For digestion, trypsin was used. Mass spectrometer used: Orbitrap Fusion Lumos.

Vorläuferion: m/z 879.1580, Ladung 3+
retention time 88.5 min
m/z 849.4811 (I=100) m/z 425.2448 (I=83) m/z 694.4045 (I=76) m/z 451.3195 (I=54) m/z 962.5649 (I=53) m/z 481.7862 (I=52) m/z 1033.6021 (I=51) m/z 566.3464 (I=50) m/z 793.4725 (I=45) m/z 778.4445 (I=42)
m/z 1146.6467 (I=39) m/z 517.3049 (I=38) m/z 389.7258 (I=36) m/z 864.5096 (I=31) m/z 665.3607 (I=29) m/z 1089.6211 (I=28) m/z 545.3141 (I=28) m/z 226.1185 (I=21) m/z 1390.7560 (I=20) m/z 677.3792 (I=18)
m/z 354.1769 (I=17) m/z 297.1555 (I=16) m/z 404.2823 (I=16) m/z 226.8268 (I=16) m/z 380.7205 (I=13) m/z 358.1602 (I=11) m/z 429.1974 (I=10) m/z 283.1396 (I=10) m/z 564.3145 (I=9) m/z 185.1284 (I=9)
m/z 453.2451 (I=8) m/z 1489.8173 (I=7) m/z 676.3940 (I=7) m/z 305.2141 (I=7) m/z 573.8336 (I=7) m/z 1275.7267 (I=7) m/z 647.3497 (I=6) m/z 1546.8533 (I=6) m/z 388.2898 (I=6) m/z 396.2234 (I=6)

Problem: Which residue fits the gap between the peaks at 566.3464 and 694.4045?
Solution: Spacing 128.0581 -> glutamine (Q), residue mass 128.0586.

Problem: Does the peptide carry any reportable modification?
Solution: Yes. On the peptide: a TMTpro tag on the N-terminus, carbamidomethylation on C2 and a TMTpro tag on K19.

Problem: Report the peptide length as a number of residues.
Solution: It contains 19 residues.

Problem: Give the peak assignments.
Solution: y1 at 451.3195, y2 at 566.3464, y3 at 694.4045, y4 at 793.4725, y5 at 864.5096, y7 at 1089.6211, y7 2+ at 545.3141, y8 at 1146.6467, b1 at 404.2823, b2 at 564.3145, b3 at 665.3607, b4 at 778.4445, b5 at 849.4811, b6 at 962.5649, b7 at 1033.6021, b9 at 1275.7267, b10 at 1390.7560, b11 at 1489.8173, b12 at 1546.8533, y3-H2O at 676.3940, y3-NH3 at 677.3792, b3-H2O at 647.3497, LA internal at 185.1284, PQ internal at 226.1185, GPQ internal at 283.1396, PQA internal at 297.1555, GPQA internal at 354.1769, LED internal at 358.1602, PQAV internal at 396.2234, ALED internal at 429.1974, tag ion at 305.2141

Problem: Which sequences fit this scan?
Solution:
* [TMTpro]-VC[Carbamidomethyl]TLALALEDVGPQAVQDK[TMTpro] (0.99)

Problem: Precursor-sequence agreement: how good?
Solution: The m/z calculates to 879.1589, so the error is -1.0 ppm.